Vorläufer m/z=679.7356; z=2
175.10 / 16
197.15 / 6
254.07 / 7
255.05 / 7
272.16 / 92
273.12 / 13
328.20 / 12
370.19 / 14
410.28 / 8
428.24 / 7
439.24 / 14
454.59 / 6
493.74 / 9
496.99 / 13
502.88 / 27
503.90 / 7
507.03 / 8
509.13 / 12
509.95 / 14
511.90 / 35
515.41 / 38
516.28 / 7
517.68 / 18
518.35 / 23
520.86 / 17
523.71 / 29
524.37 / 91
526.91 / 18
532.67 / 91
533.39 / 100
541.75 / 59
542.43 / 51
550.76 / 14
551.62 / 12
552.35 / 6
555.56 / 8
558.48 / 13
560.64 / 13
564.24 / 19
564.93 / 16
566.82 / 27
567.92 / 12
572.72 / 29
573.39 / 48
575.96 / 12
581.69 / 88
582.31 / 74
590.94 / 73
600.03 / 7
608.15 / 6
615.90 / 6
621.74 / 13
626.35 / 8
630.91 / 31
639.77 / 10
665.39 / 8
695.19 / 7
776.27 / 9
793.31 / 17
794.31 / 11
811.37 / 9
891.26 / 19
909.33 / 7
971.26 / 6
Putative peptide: GRRS[+79.9663]ES[+79.9663]SS[+79.9663]PR
Confidence: about even
Could also be: GRRSES[+79.9663]S[+79.9663]S[+79.9663]PR [less likely]; GRRS[+79.9663]ESS[+79.9663]S[+79.9663]PR [less likely]
From protein: Serine/arginine repetitive matrix protein 2 (Srrm2, Q8BTI8)
Location: 197-206
Protein's organism: Mus musculus
Observed mass: 1357.457 Da
Ions assigned, taking the likeliest candidate: y1 +R 175.10, y2 +P 272.16, y8 2+ 573.39, b3 +GRR 370.19, y2-H2O 254.07, y2-NH3 255.05, y4-H3PO4 428.24, y7-H3PO4 891.26, y7-H2O 971.26, y8-H3PO4 2+ 524.37, b2-NH3 197.15, y3 or b4-H3PO4 439.24, y4-NH3 or a4 509.13, precursor-H3PO4 2+ 630.91

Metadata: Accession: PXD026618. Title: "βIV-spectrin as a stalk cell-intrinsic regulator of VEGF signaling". Species sampled: Mus musculus. The sample: material: endothelial cells; extract: phosphopeptide enrichment, TiO2. MS used: Orbitrap Fusion Lumos. Expect fragment mass errors of up to 0.5 m/z.